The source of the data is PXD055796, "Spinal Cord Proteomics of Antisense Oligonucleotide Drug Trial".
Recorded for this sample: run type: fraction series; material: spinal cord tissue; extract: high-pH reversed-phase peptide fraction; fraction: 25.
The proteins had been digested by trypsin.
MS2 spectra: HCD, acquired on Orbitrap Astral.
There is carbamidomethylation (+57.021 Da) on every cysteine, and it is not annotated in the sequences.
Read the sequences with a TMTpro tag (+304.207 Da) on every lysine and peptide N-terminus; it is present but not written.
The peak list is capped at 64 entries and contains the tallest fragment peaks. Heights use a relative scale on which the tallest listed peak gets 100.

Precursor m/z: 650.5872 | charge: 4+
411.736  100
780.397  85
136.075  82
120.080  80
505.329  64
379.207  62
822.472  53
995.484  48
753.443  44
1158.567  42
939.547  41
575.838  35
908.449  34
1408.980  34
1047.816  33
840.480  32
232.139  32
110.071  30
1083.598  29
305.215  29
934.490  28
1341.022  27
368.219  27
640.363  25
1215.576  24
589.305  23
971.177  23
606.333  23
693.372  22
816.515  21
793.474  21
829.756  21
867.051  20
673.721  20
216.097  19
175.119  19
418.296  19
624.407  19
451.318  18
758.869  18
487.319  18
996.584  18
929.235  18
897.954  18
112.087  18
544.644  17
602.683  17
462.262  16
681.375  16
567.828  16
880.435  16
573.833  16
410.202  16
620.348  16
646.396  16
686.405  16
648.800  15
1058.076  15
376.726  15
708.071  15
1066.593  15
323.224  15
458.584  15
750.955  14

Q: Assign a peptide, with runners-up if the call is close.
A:
  LSFTSVGSITSGYSQSSQVFGR, probability 99%

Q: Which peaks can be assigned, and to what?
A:
mz,ion
112.087,immonium R-NH3
120.080,immonium F
136.075,immonium Y
175.119,y1
216.097,int(SQ)
232.139,y2
305.215,tag ion
379.207,y3
418.296,b1
487.319,b2-H2O
505.329,b2
589.305,y5-NH3
606.333,y5
624.407,a3
693.372,y6
753.443,b4
758.869,y14++
780.397,y7
822.472,b5-H2O
840.480,b5
880.435,y17++
908.449,y8
939.547,b6
995.484,y9
1083.598,b8
1158.567,y10
1215.576,y11

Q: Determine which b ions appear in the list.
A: b1, b2, b4, b5, b6 and b8.

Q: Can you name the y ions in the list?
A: y1, y2, y3, y5, y6, y7, y8, y9, y10, y11, y14 and y17.

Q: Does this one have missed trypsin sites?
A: No, none.